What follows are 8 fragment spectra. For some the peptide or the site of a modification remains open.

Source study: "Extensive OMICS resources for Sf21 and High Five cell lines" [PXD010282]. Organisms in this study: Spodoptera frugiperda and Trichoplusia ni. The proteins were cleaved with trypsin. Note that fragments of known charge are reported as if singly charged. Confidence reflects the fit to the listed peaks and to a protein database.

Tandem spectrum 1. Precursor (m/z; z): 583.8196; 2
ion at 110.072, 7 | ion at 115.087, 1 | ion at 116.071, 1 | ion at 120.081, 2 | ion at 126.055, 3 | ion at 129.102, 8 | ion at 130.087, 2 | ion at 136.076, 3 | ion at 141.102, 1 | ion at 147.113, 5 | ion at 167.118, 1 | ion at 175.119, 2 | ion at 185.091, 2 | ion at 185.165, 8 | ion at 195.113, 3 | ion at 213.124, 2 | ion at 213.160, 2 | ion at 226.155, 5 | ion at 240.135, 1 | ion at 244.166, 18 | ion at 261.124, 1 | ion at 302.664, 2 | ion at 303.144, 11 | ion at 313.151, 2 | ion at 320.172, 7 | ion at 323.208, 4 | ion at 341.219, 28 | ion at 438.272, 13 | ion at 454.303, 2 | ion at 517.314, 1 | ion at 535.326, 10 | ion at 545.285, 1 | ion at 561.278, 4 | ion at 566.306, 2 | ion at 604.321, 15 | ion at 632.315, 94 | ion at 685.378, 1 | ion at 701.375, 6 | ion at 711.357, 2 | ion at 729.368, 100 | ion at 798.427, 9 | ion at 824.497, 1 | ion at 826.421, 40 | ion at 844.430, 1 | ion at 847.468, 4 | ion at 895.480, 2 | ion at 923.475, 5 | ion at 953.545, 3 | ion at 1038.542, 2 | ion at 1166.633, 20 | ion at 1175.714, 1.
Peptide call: YRPSGAPPPPK (fairly high, 90%)
Ions assigned:
ion at 110.072, 7 <?> | ion at 115.087, 1 <?> | ion at 116.071, 1 <?> | ion at 120.081, 2 <?> | ion at 126.055, 3 <?> | ion at 129.102, 8 <y1-H2O> | ion at 130.087, 2 <y1-NH3> | ion at 136.076, 3 <imm(Y)> | ion at 141.102, 1 <?> | ion at 147.113, 5 <y1> | ion at 167.118, 1 <int PP-CO> | ion at 175.119, 2 <?> | ion at 185.091, 2 <int PS> | ion at 185.165, 8 <?> | ion at 195.113, 3 <int PP> | ion at 213.124, 2 <?> | ion at 213.160, 2 <?> | ion at 226.155, 5 <y2-H2O> | ion at 240.135, 1 <?> | ion at 244.166, 18 <y2> | ion at 261.124, 1 <?> | ion at 302.664, 2 <?> | ion at 303.144, 11 <b2-NH3> | ion at 313.151, 2 <int PSGA> | ion at 320.172, 7 <b2> | ion at 323.208, 4 <y3-H2O> | ion at 341.219, 28 <y3> | ion at 438.272, 13 <y4> | ion at 454.303, 2 <?> | ion at 517.314, 1 <?> | ion at 535.326, 10 <y5> | ion at 545.285, 1 <?> | ion at 561.278, 4 <b5> | ion at 566.306, 2 <?> | ion at 604.321, 15 <a6> | ion at 632.315, 94 <b6> | ion at 685.378, 1 <?> | ion at 701.375, 6 <a7> | ion at 711.357, 2 <b7-H2O> | ion at 729.368, 100 <b7> | ion at 798.427, 9 <a8> | ion at 824.497, 1 <?> | ion at 826.421, 40 <b8> | ion at 844.430, 1 <?> | ion at 847.468, 4 <y9> | ion at 895.480, 2 <a9> | ion at 923.475, 5 <b9> | ion at 953.545, 3 <?> | ion at 1038.542, 2 <?> | ion at 1166.633, 20 <prec> | ion at 1175.714, 1 <?>.

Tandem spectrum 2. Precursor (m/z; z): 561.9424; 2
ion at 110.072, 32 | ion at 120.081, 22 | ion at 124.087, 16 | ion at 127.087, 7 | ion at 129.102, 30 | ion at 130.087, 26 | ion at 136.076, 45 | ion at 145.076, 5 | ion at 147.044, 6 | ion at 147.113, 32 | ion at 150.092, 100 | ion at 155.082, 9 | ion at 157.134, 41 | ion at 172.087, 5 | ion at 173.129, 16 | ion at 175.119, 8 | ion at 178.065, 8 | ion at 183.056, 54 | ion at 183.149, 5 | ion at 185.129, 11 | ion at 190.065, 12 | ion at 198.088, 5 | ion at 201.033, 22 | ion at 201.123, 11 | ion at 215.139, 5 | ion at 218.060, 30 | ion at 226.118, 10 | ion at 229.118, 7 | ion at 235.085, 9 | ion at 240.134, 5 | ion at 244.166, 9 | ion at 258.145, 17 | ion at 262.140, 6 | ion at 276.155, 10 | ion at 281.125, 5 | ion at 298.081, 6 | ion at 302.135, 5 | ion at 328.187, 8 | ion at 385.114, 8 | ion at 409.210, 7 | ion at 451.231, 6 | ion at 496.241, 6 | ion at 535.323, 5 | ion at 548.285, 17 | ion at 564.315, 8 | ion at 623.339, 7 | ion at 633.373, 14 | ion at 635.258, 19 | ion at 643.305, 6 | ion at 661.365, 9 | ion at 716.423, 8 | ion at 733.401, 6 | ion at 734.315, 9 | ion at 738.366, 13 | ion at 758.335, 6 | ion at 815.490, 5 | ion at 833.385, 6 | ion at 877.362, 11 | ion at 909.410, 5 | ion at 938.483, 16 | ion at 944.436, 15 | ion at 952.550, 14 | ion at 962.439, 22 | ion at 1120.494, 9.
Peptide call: no reliable match

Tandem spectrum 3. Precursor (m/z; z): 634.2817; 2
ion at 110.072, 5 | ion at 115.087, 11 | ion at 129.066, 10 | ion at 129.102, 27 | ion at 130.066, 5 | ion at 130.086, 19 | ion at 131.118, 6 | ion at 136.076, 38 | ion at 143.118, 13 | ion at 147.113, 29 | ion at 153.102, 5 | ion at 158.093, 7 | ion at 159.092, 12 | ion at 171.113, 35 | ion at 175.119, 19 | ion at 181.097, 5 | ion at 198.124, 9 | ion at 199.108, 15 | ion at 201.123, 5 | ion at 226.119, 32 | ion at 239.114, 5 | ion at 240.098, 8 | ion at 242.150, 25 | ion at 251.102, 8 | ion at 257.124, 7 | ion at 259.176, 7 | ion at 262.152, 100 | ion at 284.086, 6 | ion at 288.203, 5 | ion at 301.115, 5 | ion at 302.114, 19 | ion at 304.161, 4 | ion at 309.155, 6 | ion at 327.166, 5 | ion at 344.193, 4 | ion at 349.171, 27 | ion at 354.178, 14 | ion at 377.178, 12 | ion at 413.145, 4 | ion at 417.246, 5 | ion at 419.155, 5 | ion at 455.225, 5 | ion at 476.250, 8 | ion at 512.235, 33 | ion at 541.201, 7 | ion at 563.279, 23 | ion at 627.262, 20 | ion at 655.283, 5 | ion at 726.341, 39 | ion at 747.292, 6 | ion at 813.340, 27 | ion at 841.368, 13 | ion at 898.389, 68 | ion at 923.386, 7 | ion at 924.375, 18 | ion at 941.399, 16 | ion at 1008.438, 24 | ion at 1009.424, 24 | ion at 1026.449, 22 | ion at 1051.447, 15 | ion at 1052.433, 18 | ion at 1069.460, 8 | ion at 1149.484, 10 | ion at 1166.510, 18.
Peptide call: no reliable match

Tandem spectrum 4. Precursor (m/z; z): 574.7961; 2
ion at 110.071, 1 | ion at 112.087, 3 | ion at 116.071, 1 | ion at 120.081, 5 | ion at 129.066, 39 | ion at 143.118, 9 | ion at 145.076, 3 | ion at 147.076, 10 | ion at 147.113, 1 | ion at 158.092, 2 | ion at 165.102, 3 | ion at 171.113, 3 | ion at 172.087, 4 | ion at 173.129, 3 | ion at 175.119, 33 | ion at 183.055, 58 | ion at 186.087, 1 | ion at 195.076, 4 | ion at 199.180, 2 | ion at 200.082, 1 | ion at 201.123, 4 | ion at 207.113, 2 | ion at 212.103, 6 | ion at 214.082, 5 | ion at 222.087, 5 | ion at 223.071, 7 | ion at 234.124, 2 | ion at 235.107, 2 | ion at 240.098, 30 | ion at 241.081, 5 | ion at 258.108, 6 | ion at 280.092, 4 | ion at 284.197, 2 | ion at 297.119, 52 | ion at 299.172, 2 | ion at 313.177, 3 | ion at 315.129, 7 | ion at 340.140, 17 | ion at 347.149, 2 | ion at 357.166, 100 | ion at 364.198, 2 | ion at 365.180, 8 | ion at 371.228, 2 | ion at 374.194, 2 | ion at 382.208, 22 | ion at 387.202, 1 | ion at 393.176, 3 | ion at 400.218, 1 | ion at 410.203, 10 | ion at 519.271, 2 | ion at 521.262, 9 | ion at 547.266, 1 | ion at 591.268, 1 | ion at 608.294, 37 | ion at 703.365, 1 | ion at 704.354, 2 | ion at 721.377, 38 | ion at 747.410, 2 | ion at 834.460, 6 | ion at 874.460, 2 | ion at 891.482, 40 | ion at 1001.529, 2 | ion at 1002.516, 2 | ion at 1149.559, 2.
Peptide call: no confident match

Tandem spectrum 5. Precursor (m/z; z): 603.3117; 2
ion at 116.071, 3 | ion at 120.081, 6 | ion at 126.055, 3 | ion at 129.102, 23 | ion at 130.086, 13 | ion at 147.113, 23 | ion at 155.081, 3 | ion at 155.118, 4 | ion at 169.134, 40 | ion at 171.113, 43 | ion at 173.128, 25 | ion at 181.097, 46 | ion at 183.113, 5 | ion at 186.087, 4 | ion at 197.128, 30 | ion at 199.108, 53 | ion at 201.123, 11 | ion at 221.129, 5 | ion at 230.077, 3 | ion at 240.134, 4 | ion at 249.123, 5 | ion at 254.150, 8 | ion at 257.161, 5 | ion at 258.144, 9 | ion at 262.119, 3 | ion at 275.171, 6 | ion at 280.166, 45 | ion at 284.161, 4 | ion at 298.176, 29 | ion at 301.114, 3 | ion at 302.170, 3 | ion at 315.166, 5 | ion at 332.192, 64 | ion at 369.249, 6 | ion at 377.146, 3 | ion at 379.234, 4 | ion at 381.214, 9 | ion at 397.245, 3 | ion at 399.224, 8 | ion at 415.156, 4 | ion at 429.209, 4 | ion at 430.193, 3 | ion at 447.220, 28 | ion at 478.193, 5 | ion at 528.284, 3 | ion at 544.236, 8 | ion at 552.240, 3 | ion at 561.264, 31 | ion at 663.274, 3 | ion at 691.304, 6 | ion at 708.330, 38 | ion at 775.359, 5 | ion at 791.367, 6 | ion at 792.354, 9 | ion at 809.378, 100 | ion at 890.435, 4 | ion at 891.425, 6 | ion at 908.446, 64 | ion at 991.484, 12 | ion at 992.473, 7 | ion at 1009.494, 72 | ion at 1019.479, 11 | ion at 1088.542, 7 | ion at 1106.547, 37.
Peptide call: SLTLTWGDNAK (fairly high, 90%)
Ions assigned:
ion at 116.071, 3 <?> | ion at 120.081, 6 <?> | ion at 126.055, 3 <?> | ion at 129.102, 23 <y1-H2O> | ion at 130.086, 13 <y1-NH3> | ion at 147.113, 23 <y1> | ion at 155.081, 3 <?> | ion at 155.118, 4 <?> | ion at 169.134, 40 <?> | ion at 171.113, 43 <?> | ion at 173.128, 25 <a2> | ion at 181.097, 46 <?> | ion at 183.113, 5 <b2-H2O> | ion at 186.087, 4 <?> | ion at 197.128, 30 <?> | ion at 199.108, 53 <?> | ion at 201.123, 11 <b2> | ion at 221.129, 5 <?> | ion at 230.077, 3 <?> | ion at 240.134, 4 <?> | ion at 249.123, 5 <?> | ion at 254.150, 8 <?> | ion at 257.161, 5 <?> | ion at 258.144, 9 <?> | ion at 262.119, 3 <?> | ion at 275.171, 6 <?> | ion at 280.166, 45 <?> | ion at 284.161, 4 <b3-H2O> | ion at 298.176, 29 <?> | ion at 301.114, 3 <?> | ion at 302.170, 3 <b3> | ion at 315.166, 5 <y3-NH3> | ion at 332.192, 64 <y3> | ion at 369.249, 6 <?> | ion at 377.146, 3 <?> | ion at 379.234, 4 <?> | ion at 381.214, 9 <?> | ion at 397.245, 3 <b4-H2O> | ion at 399.224, 8 <?> | ion at 415.156, 4 <?> | ion at 429.209, 4 <y4-H2O> | ion at 430.193, 3 <y4-NH3> | ion at 447.220, 28 <y4> | ion at 478.193, 5 <?> | ion at 528.284, 3 <?> | ion at 544.236, 8 <?> | ion at 552.240, 3 <?> | ion at 561.264, 31 <?> | ion at 663.274, 3 <?> | ion at 691.304, 6 <?> | ion at 708.330, 38 <?> | ion at 775.359, 5 <?> | ion at 791.367, 6 <y7> | ion at 792.354, 9 <?> | ion at 809.378, 100 <?> | ion at 890.435, 4 <?> | ion at 891.425, 6 <?> | ion at 908.446, 64 <?> | ion at 991.484, 12 <?> | ion at 992.473, 7 <?> | ion at 1009.494, 72 <?> | ion at 1019.479, 11 <?> | ion at 1088.542, 7 <?> | ion at 1106.547, 37 <?>.

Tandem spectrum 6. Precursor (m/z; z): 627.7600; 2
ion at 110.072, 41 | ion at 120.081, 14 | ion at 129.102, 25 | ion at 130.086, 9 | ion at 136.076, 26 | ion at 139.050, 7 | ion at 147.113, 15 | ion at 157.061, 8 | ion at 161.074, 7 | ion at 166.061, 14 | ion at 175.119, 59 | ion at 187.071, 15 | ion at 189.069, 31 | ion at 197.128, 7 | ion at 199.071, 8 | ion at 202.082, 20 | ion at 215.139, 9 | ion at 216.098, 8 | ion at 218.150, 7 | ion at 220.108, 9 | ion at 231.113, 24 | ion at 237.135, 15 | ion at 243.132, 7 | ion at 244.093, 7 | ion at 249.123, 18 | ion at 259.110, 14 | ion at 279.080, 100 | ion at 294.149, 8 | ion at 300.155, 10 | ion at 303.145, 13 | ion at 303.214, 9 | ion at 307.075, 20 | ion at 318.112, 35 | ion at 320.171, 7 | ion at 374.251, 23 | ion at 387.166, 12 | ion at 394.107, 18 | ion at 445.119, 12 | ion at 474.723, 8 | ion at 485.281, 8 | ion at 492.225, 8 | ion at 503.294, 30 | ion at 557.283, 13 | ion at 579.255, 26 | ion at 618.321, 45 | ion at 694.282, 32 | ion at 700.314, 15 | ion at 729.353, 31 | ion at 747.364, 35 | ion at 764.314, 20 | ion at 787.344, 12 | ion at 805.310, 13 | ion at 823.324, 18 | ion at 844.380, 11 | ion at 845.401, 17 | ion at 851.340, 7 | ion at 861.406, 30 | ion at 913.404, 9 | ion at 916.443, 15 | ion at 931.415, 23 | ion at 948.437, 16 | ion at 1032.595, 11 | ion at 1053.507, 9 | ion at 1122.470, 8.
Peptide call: not identified

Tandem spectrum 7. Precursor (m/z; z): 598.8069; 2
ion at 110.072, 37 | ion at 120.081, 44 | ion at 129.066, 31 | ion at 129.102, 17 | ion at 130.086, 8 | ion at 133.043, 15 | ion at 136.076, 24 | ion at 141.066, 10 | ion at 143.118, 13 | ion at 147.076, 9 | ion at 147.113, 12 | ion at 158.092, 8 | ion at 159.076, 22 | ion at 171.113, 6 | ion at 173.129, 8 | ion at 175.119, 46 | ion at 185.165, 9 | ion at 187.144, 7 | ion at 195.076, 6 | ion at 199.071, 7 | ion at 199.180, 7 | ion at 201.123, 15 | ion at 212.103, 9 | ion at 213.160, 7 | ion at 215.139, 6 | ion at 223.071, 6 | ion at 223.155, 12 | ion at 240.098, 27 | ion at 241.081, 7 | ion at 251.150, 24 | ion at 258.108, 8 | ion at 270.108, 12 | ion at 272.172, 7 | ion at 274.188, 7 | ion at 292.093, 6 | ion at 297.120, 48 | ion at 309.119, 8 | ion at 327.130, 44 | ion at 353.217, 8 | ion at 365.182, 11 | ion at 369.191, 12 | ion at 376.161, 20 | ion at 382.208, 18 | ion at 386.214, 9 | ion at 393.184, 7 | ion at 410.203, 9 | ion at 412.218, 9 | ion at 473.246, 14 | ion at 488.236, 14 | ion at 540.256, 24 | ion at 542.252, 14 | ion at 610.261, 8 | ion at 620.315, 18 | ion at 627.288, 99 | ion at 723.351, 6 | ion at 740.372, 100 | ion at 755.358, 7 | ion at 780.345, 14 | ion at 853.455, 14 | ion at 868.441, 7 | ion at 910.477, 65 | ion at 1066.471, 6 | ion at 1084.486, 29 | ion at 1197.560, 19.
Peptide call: no confident match

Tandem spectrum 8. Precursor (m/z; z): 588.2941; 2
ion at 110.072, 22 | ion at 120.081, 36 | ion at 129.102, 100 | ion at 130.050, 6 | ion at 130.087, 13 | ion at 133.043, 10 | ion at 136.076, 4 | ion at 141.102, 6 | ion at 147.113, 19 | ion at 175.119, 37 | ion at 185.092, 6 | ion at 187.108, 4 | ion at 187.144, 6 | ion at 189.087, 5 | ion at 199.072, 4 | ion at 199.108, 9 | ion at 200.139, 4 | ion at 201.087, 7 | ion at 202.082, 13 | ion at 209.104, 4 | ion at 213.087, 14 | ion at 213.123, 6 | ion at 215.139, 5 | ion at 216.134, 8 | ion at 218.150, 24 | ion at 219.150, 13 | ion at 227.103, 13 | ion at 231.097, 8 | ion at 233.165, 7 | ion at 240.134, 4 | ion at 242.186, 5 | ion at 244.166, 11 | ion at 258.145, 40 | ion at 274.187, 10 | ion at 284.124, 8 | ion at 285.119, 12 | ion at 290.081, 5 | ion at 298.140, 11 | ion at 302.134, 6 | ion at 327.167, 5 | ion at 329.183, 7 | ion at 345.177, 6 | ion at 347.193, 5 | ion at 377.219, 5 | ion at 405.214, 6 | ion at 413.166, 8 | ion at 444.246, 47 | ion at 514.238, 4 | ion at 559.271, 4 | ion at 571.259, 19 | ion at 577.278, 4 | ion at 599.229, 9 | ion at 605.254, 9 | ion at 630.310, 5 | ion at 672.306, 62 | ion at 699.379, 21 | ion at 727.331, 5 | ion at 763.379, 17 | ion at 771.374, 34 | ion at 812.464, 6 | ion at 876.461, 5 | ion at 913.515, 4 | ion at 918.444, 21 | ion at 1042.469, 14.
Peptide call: SGLFVTGSHDR (high, 98%)
Ions assigned:
ion at 110.072, 22 <imm(H)> | ion at 120.081, 36 <imm(F)> | ion at 129.102, 100 <?> | ion at 130.050, 6 <?> | ion at 130.087, 13 <?> | ion at 133.043, 10 <?> | ion at 136.076, 4 <?> | ion at 141.102, 6 <?> | ion at 147.113, 19 <?> | ion at 175.119, 37 <y1> | ion at 185.092, 6 <?> | ion at 187.108, 4 <?> | ion at 187.144, 6 <?> | ion at 189.087, 5 <?> | ion at 199.072, 4 <?> | ion at 199.108, 9 <?> | ion at 200.139, 4 <?> | ion at 201.087, 7 <?> | ion at 202.082, 13 <?> | ion at 209.104, 4 <?> | ion at 213.087, 14 <?> | ion at 213.123, 6 <?> | ion at 215.139, 5 <?> | ion at 216.134, 8 <?> | ion at 218.150, 24 <?> | ion at 219.150, 13 <?> | ion at 227.103, 13 <?> | ion at 231.097, 8 <?> | ion at 233.165, 7 <?> | ion at 240.134, 4 <b3-H2O> | ion at 242.186, 5 <?> | ion at 244.166, 11 <?> | ion at 258.145, 40 <b3> | ion at 274.187, 10 <?> | ion at 284.124, 8 <?> | ion at 285.119, 12 <?> | ion at 290.081, 5 <?> | ion at 298.140, 11 <?> | ion at 302.134, 6 <?> | ion at 327.167, 5 <?> | ion at 329.183, 7 <?> | ion at 345.177, 6 <int VTGS> | ion at 347.193, 5 <?> | ion at 377.219, 5 <a4> | ion at 405.214, 6 <b4> | ion at 413.166, 8 <?> | ion at 444.246, 47 <?> | ion at 514.238, 4 <y4> | ion at 559.271, 4 <?> | ion at 571.259, 19 <y5> | ion at 577.278, 4 <?> | ion at 599.229, 9 <?> | ion at 605.254, 9 <?> | ion at 630.310, 5 <?> | ion at 672.306, 62 <y6> | ion at 699.379, 21 <?> | ion at 727.331, 5 <?> | ion at 763.379, 17 <?> | ion at 771.374, 34 <y7> | ion at 812.464, 6 <?> | ion at 876.461, 5 <?> | ion at 913.515, 4 <?> | ion at 918.444, 21 <y8> | ion at 1042.469, 14 <?>.